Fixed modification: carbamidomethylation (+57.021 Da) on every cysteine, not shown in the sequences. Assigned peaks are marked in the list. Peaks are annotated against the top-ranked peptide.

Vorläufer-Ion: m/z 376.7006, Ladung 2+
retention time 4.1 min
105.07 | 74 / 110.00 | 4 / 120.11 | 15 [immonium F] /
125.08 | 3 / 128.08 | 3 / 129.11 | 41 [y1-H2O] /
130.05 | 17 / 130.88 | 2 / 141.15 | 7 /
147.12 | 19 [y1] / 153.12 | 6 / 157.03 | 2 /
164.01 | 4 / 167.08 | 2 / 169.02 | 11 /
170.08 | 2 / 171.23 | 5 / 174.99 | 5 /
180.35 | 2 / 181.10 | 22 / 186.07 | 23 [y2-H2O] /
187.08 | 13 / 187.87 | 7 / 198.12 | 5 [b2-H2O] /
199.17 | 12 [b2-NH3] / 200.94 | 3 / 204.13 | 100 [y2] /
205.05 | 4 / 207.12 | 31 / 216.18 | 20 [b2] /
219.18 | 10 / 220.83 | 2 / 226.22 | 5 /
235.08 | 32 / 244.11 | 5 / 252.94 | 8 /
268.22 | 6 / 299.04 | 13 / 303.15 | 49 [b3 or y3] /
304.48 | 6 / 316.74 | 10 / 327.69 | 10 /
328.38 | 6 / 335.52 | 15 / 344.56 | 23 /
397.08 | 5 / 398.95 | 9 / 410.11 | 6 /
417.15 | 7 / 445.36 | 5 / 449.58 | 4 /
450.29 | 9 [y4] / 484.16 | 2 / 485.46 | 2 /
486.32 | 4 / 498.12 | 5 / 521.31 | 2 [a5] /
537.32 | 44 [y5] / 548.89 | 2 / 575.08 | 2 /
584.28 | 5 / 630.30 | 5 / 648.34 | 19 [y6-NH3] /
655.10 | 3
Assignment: SQSFVGK
Reliability: 0.95
Other candidates: none found
Elemental formula: C33H53N9O11; Theoretical neutral mass: 751.3865 Da; Matched intensity: 45%; Bonds covered: 4 of 6; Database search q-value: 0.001; Measured neutral mass: 751.387 Da

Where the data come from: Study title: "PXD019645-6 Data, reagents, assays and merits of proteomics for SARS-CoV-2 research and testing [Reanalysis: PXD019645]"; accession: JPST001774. Cell line lysates digested to peptides, analysed on an Orbitrap Fusion Lumos; includes stable isotope labelled and PRM assays; these runs are reprocessed search results. Enzymatic digestion was performed using trypsin. MS used: Orbitrap Fusion Lumos. The fragment scans are low resolution (about ±0.5 m/z).